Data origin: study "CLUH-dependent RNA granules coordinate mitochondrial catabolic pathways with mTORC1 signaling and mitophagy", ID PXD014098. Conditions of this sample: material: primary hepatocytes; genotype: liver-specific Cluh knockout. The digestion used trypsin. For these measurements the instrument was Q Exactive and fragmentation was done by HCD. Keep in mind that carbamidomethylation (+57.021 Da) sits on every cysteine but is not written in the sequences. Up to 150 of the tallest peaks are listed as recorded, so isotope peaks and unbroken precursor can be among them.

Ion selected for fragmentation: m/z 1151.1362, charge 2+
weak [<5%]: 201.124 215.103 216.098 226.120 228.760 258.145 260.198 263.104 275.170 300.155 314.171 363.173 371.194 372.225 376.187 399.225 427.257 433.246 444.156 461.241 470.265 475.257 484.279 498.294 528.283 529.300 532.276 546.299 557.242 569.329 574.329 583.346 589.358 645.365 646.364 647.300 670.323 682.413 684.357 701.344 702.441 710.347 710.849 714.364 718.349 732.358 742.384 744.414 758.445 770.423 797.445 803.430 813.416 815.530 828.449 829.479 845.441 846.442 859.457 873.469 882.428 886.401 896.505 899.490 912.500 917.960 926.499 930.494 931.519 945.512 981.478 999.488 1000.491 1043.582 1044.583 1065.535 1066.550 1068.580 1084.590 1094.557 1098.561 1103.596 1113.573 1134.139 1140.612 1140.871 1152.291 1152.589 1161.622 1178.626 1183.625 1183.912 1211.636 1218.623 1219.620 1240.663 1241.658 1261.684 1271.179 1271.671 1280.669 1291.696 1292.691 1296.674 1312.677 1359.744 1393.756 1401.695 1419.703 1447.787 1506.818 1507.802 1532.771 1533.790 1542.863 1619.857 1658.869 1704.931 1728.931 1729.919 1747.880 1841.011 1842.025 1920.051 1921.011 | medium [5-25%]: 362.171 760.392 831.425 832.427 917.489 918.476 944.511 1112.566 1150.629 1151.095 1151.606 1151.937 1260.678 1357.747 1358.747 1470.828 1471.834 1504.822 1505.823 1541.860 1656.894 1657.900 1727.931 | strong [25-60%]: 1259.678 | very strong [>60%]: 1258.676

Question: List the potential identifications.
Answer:
1. FDVVLADALVPCGELLSELLK: 90%

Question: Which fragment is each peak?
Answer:
260.198	y2
589.358	y5
702.441	y6
815.530	y7
1161.622	y10
1258.676	y11
1357.747	y12
1470.828	y13
1541.860	y14
1656.894	y15
1727.931	y16
1841.011	y17
263.104	b2
362.171	b3
461.241	b4
574.329	b5
645.365	b6
760.392	b7
831.425	b8
944.511	b9
1043.582	b10
1240.663	y11-H2O
912.500	y17-NH3²⁺
1068.580	y20-H2O²⁺
742.384	b7-H2O
813.416	b8-H2O
926.499	b9-H2O
433.246	a4
803.430	a8
201.124	LS internal
215.103	DV internal
300.155	LAD internal
314.171	DVV internal
371.194	LADA internal
399.225	VLAD internal
427.257	DVVL internal
444.156	PCGE internal
557.242	PCGEL internal
670.323	PCGELL internal
363.173	b3 13C
646.364	b6 13C
832.427	b8 13C
945.512	b9 13C
1044.583	b10 13C
1241.658	y11-H2O 13C
1259.678	y11 13C
1260.678	y11 13C2
1261.684	y11 13C3
1358.747	y12 13C
1359.744	y12 13C2
1471.834	y13 13C
1542.863	y14 13C
1657.900	y15 13C
1728.931	y16 13C
1842.025	y17 13C